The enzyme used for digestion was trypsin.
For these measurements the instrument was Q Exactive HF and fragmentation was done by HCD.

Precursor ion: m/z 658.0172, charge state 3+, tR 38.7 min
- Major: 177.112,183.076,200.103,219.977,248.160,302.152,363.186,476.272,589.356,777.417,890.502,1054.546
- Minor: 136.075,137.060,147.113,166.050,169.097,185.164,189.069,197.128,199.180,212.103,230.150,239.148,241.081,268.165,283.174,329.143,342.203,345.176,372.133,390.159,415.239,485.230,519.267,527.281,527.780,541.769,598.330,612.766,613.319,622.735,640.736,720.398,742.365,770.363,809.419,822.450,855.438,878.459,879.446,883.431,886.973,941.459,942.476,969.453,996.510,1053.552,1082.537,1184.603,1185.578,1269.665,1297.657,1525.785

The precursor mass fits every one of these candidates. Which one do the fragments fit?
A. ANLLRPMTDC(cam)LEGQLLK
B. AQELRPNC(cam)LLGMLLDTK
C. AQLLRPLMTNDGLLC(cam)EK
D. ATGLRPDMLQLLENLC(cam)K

The answer is B. b and y ions matched: 1 for A, 18 for B, 3 for C and 1 for D.

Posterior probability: 99%
Fragment matches: 147.113 -> y1+; 248.160 -> y2+; 363.186 -> y3+; 476.272 -> y4+; 589.356 -> y5+; 720.398 -> y6+; 777.417 -> y7+; 890.502 -> y8+; 822.450 -> y14++; 886.973 -> y15++; 200.103 -> b2+; 329.143 -> b3+; 598.330 -> b5+; 809.419 -> b7+; 969.453 -> b8+; 485.230 -> b8++; 1082.537 -> b9+; 541.769 -> b9++; 230.150 -> y2-H2O+; 345.176 -> y3-H2O+; 878.459 -> y15-NH3++; 942.476 -> y16-NH3++; 183.076 -> b2-NH3+; 941.459 -> a8+; 1054.546 -> a9+; 189.069 -> internal GM; 212.103 -> internal PN; 302.152 -> internal LGM; 342.203 -> internal LLD; 372.133 -> internal PNC(cam); 415.239 -> internal LLGM